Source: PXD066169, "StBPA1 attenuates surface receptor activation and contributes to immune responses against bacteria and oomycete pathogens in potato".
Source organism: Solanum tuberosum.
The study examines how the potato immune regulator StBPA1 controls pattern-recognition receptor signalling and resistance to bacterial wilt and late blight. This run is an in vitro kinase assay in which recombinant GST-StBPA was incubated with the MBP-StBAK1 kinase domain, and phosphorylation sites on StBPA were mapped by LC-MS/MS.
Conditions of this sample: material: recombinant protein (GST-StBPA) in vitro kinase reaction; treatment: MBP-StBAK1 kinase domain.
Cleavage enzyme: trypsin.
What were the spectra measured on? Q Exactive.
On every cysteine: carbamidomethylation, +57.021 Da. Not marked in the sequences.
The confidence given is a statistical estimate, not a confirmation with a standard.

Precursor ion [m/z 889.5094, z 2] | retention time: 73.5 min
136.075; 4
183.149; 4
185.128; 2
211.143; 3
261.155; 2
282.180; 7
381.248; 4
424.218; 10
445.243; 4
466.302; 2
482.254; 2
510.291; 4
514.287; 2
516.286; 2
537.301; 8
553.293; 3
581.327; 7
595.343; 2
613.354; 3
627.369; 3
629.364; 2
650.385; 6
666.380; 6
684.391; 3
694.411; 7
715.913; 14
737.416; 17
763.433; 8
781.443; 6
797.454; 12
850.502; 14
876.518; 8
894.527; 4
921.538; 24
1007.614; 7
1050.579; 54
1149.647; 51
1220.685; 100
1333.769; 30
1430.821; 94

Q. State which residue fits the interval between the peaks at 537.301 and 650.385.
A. Between the peaks lies a gap of 113.084, matching leucine or isoleucine (L/I), for which the residue mass is 113.084.

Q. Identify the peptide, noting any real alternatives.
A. IAYPIAVEALSLIYNK, probability 99%

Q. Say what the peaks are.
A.
136.075 → Y immonium
183.149 → PI-CO internal
185.128 → b2
211.143 → PI internal
261.155 → y2
282.180 → PIA internal
381.248 → PIAV internal
424.218 → y3
445.243 → b4
510.291 → PIAVE internal
537.301 → y4
581.327 → PIAVEA internal
629.364 → b6
650.385 → y5
715.913 → y13++
737.416 → y6
850.502 → y7
921.538 → y8
1050.579 → y9
1149.647 → y10
1220.685 → y11
1333.769 → y12
1430.821 → y13

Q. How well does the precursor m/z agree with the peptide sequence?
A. Calculation gives m/z 889.5086, hence an error of +0.9 ppm.

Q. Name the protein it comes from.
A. Maltose/maltodextrin-binding periplasmic protein (malE, P0AEX9, Escherichia coli), residues 130 to 145.

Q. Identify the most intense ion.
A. The signal at m/z 1220.685 corresponds to y11, namely the last 11 residues (AVEALSLIYNK), charge 1+.